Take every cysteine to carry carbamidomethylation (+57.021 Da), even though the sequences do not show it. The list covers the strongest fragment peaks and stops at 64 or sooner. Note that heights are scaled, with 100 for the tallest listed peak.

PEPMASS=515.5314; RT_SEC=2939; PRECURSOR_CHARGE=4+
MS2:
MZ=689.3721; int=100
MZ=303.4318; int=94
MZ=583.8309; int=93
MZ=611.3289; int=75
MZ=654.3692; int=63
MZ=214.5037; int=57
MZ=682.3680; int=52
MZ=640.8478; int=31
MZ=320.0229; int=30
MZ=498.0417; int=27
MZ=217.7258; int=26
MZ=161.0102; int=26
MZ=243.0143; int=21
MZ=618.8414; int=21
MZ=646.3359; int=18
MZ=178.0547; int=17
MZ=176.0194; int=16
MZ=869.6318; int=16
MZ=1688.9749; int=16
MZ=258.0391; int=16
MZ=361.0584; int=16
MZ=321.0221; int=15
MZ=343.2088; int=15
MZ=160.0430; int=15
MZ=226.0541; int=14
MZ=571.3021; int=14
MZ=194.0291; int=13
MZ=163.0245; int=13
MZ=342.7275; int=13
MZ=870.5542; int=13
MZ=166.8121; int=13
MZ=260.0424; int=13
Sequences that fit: {"RPVGSNAPNPLRQTPMPAR": "fairly high, 90%"}
Modifications: none | Molecular formula: C87H147N31O25S | Theoretical neutral mass: 2058.0905 Da | Precursor error: +2.9 ppm | Intensity explained: 45% | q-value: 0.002 | Protein match: Uncharacterized protein, isoform C (Dvir\GJ13558, A0A0Q9WIG9) | Location: 593-611 | Species: Drosophila virilis | Observed mass: 2058.096 Da | Stretches of unproven order: R1-N6, P10-T14, P15-M16, P17-R19
Peak labels: 343.21 (y3) | 571.30 (y5) | 583.83 (y10^2) | 611.33 (b6) | 640.85 (y11^2) | 654.37 (a7) | 682.37 (b7) | 689.37 (y12^2)

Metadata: The sample derives from Drosophila virilis. FLAG pull-down; on-bead trypsin digestion, reduction, alkylation, desalting; Ultimate 3000 nanoLC, 15 cm ReproSil C18-AQ column, 50-min acetonitrile gradient; Q Exactive HF, data-dependent top-10 acquisition, label-free. Recorded for this sample: treatment: FLAG-only control pull-down; extract: anti-FLAG affinity purification, on-bead tryptic digest. Cleaved with trypsin. Instrument used: Q Exactive HF. Fragmentation used: HCD.